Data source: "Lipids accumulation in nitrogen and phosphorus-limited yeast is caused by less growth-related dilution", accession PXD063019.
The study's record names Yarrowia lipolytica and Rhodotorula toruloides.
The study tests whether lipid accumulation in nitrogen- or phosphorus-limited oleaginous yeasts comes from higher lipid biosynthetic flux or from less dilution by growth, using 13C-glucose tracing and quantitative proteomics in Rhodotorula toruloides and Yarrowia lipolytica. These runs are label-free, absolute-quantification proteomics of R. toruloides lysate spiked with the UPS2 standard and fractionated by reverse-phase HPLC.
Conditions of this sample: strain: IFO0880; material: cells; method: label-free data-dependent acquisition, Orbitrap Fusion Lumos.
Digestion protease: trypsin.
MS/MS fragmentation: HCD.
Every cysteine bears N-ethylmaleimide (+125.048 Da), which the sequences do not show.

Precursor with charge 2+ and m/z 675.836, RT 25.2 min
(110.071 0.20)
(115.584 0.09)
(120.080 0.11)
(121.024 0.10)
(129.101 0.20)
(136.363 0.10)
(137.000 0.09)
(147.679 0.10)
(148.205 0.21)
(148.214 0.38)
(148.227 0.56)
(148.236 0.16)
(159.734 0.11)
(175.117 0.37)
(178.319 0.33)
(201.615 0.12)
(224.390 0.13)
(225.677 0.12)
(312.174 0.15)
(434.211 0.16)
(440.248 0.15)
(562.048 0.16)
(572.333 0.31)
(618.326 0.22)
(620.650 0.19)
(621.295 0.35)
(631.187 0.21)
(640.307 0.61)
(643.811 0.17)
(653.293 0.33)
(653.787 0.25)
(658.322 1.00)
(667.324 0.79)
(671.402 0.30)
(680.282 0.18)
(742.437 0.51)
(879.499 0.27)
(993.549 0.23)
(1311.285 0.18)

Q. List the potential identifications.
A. DNQNHAVIFHR (prob. 0.99)

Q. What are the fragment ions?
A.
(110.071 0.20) immonium H
(115.584 0.09) unknown
(120.080 0.11) immonium F
(121.024 0.10) unknown
(129.101 0.20) unknown
(136.363 0.10) unknown
(137.000 0.09) unknown
(147.679 0.10) unknown
(148.205 0.21) unknown
(148.214 0.38) unknown
(148.227 0.56) unknown
(148.236 0.16) unknown
(159.734 0.11) unknown
(175.117 0.37) y(1)
(178.319 0.33) unknown
(201.615 0.12) unknown
(224.390 0.13) unknown
(225.677 0.12) unknown
(312.174 0.15) y(2)
(434.211 0.16) unknown
(440.248 0.15) y(7)^2
(562.048 0.16) unknown
(572.333 0.31) y(4)
(618.326 0.22) y(10)^2
(620.650 0.19) unknown
(621.295 0.35) unknown
(631.187 0.21) unknown
(640.307 0.61) unknown
(643.811 0.17) unknown
(653.293 0.33) unknown
(653.787 0.25) unknown
(658.322 1.00) unknown
(667.324 0.79) p-NH3^2
(671.402 0.30) y(5)
(680.282 0.18) b(6)
(742.437 0.51) y(6)
(879.499 0.27) y(7)
(993.549 0.23) y(8)
(1311.285 0.18) unknown

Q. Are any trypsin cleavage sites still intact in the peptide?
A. No missed cleavages.